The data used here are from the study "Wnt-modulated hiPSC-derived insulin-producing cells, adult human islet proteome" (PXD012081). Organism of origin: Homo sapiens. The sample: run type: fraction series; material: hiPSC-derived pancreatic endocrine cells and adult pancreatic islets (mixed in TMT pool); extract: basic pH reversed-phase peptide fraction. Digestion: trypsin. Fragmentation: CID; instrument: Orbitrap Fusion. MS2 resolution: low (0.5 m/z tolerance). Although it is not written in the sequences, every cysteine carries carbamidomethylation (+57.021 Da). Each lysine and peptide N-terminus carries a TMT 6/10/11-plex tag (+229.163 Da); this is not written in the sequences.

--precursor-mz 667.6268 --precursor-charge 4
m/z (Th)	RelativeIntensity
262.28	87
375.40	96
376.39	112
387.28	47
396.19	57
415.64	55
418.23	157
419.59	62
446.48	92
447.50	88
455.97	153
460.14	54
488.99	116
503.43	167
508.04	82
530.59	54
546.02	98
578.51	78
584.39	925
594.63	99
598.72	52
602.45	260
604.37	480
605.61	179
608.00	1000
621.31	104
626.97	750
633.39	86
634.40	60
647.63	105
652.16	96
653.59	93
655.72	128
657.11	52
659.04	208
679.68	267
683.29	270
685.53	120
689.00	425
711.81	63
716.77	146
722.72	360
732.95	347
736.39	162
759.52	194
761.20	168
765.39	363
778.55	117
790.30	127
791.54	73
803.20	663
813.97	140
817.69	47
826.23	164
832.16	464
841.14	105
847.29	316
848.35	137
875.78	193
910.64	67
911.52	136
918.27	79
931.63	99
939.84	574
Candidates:
#1 HKIPVM(ox)ALVGNDAGWTQISR, 99%
Molecular formula: C113[13C]8H197N31[15N]2O32S; Precursor mass error: +1.8 ppm; Matched intensity: 56%; Cleavages seen: 11 of 19; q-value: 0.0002; Protein match: 2-hydroxyacyl-CoA lyase 2 (ILVBL, A1L0T0)
What each peak is: 262.28 = y(2)+, 375.40 = y(3)+, 419.59 = b(3)++, 503.43 = y(4)+, 584.39 = b(12)+++, 604.37 = y(5)+, 608.00 = b(13)+++, 689.00 = b(15)+++, 722.72 = b(16)+++, 732.95 = b(9)++, 761.20 = b(10)++, 765.39 = b(17)+++, 790.30 = y(6)+, 803.20 = b(18)+++, 832.16 = b(19)+++, 847.29 = y(7)+, 848.35 = y(7)+ isotope, 875.78 = b(12)++, 911.52 = b(13)++, 939.84 = b(14)++